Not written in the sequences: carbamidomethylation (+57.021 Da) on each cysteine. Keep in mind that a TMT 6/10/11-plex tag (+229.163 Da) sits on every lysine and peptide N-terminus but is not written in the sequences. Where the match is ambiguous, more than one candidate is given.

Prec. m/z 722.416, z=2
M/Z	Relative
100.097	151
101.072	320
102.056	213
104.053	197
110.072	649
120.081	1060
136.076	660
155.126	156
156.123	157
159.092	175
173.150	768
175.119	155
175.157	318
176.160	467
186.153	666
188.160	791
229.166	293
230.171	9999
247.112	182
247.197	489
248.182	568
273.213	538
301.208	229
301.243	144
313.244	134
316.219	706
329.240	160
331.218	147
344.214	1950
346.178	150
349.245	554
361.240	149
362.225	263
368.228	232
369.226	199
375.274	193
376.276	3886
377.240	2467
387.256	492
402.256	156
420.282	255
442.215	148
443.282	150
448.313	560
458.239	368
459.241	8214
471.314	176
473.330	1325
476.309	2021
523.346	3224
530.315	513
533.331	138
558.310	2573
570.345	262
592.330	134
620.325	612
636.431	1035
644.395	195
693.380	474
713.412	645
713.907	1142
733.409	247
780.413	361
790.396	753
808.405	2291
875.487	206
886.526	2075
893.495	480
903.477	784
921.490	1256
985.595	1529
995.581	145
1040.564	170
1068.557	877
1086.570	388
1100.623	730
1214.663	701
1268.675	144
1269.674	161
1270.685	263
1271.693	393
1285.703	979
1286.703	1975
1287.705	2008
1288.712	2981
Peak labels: y1 +K = 376.276 | y2 +F = 523.346 | y3 +I = 636.431 | y5 +YS = 886.526 | y6 +V = 985.595 | y7 +D = 1100.623 | b1 +N = 344.214 | b2 +D = 459.241 | b3 +V = 558.310 | b5 +YS = 808.405 | b6 +I = 921.490 | b7 +F = 1068.557 | b2-17 = 442.215 | b5-18 = 790.396 | b6-18 = 903.477 | a1 = 316.219 | a3 = 530.315 | a5 = 780.413 | a6 = 893.495 | a7 = 1040.564 | prec-18(2+) = 713.412 | prec-17(2+) = 713.907 | F immonium = 120.081 | Y immonium = 136.076 | cleaved tag = 230.171
Suggested sequence: NDVYSIFK
Match confidence: very high
Modifications: only the fixed ones
Intensity explained: 61%
Backbone bonds with an ion: 6 of 7
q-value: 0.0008
Species: Oreochromis niloticus

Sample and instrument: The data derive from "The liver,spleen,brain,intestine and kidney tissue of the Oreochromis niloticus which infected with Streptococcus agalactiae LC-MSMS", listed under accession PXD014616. Organism of origin: Oreochromis niloticus niloticus. Recorded for this sample: fraction: 5. Enzymatic digestion was performed using trypsin. Fragmentation by HCD; spectra measured on Q Exactive.